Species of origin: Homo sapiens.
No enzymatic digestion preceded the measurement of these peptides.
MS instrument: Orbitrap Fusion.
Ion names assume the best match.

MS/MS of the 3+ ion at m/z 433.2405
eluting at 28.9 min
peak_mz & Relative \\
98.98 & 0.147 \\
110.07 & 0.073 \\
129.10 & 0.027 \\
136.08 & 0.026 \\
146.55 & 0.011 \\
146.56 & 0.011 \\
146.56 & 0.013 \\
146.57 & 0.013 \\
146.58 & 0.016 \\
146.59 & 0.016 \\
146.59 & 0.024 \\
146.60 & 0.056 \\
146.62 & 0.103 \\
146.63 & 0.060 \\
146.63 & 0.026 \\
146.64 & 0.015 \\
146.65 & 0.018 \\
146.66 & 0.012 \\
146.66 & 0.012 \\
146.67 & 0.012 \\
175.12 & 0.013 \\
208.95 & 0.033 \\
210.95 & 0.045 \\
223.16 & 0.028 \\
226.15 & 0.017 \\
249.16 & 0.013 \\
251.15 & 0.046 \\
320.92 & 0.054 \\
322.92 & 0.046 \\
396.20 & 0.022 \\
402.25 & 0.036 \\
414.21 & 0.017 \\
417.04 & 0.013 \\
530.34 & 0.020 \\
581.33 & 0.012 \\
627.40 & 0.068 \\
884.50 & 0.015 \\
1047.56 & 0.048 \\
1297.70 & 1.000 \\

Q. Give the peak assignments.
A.
m/z 175.12: y1 +R
m/z 402.25: y3 +IN
m/z 530.34: y4 +K
m/z 627.40: y5 +P
m/z 884.50: y7 +EQ
m/z 1047.56: y8 +Y
m/z 251.15: b2 +HL
m/z 414.21: b3 +Y
m/z 396.20: b3-H2O
m/z 223.16: a2
m/z 1297.70: prec
m/z 110.07: imm(H)
m/z 136.08: imm(Y)

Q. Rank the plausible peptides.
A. HLYEQPKINR
Chance of being right: 0.99
Next best: none

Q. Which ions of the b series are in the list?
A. b2 and b3.